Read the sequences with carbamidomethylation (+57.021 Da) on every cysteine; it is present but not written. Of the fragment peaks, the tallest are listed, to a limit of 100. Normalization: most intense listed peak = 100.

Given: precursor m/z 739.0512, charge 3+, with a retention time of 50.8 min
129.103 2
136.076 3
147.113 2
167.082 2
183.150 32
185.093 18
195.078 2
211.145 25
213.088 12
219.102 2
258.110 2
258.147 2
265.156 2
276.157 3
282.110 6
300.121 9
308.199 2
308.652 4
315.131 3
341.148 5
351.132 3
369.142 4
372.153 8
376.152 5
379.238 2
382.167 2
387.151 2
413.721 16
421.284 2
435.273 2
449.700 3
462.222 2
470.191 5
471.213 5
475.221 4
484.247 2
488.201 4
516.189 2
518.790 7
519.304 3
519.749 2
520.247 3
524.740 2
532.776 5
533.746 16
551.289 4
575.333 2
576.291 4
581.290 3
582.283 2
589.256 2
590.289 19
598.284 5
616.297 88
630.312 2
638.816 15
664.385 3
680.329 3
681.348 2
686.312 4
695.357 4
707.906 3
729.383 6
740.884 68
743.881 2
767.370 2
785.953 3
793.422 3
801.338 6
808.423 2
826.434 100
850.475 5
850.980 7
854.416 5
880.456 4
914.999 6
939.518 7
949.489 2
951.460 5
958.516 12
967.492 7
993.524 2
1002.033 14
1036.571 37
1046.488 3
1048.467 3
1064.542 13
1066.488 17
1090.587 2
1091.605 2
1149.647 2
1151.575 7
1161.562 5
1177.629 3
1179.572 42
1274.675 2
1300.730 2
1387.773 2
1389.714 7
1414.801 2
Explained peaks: y1 +K = 147.11, y2 +E = 276.16, y4 +GE = 462.22, y6 +PG = 616.30, y6²⁺ = 308.65, y7 +L = 729.38, y8 +P = 826.43, y8²⁺ = 413.72, y9 +L = 939.52, y10 +P = 1036.57, y10²⁺ = 518.79, y11 +L = 1149.65, y11²⁺ = 575.33, y14 +PPA = 1414.80, y14²⁺ = 707.91, y15²⁺ +R = 785.95, y16²⁺ +E = 850.48, y17²⁺ +E = 915.00, y18²⁺ +S = 958.52, y19²⁺ +S = 1002.03, b2 +DP = 213.09, b3 +S = 300.12, b4 +S = 387.15, b7 +EER = 801.34, b8²⁺ +P = 449.70, b10 +PA = 1066.49, b10²⁺ = 533.75, b11 +L = 1179.57, b11²⁺ = 590.29, b12²⁺ +P = 638.82, b13 +L = 1389.71, b13²⁺ = 695.36, b14²⁺ +P = 743.88, y1-H2O = 129.10, y2-H2O = 258.15, y6-H2O = 598.28, y8-H2O = 808.42, y13-NH3 = 1300.73, y19-NH3²⁺ = 993.52, b2-H2O = 195.08, b3-H2O = 282.11, b4-H2O = 369.14, b10-H2O = 1048.47, b10-H2O²⁺ = 524.74, b11-H2O = 1161.56, a2 = 185.09, a11 = 1151.58, internal LP-CO = 183.15, internal LP = 211.15, internal PLP = 308.20, internal PGGE = 341.15, internal PPAL = 379.24, internal LPLP = 421.28, internal PGGEE = 470.19, internal PLPGGE = 551.29, internal PSSEER = 686.31, y16²⁺ 13C = 850.98
Hits:
1) DPSSEERPPALPLPLPGGEEK (0.99)
Modifications: none
Chemical formula: C97H155N25O34
Monoisotopic mass: 2214.1168 Da
Mass error: +6.7 ppm
Bonds covered: 16 of 20
Protein: Synaptotagmin-3 (SYT3, Q9BQG1)
Position in protein: 243-263
Measured neutral mass: 2214.132 Da
Order not shown by the fragments: D1-P2, P9-A10, P16-G17, G18-E19

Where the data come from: Sample from Homo sapiens. The experiment used HCD for fragmentation.